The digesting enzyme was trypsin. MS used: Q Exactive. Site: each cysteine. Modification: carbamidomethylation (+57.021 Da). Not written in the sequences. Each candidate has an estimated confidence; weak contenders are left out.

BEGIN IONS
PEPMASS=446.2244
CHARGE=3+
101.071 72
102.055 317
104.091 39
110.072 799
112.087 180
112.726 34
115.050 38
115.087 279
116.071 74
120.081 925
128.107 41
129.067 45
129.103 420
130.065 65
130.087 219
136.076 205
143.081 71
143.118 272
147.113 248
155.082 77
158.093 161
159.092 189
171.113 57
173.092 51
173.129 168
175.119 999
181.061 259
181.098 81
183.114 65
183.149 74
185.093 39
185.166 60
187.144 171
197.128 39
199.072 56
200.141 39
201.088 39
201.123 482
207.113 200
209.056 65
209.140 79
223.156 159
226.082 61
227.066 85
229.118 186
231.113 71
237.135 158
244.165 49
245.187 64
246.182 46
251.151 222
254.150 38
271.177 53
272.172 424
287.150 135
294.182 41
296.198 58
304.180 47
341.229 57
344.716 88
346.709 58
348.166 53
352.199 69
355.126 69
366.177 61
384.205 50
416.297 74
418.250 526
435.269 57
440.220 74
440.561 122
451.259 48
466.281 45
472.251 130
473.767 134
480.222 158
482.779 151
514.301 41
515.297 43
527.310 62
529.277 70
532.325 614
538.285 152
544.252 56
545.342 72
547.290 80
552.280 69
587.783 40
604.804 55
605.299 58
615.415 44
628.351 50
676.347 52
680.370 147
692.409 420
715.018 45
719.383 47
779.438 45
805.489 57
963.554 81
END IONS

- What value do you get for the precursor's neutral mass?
  The m/z less the proton mass (1.00728), all multiplied by 3, is 1335.651 Da.

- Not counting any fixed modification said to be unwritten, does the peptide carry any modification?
  None.

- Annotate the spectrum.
  175.119  y1
435.269  y3
532.325  y4
344.716  y5^2+
418.250  y6^2+
482.779  y7^2+
547.290  y8^2+
604.804  y9^2+
158.093  y1-NH3
271.177  y2-NH3
515.297  y4-NH3
473.767  y7-H2O^2+
538.285  y8-H2O^2+
226.082  b2-H2O
227.066  b2-NH3
355.126  b3-H2O
101.071  a1
440.220  parent-H2O^3+
102.055  immonium E
112.087  immonium R-NH3
120.081  immonium F

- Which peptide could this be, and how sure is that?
  QDEEFRPFIR
Conf.: confident, 99%

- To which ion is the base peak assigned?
  The peak at m/z 175.119 comes from y1, that is, the last residue (R), charge 1+.

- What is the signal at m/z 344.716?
  It is y5^2+ at m/z 344.716: the last 5 residues (RPFIR), charge 2+.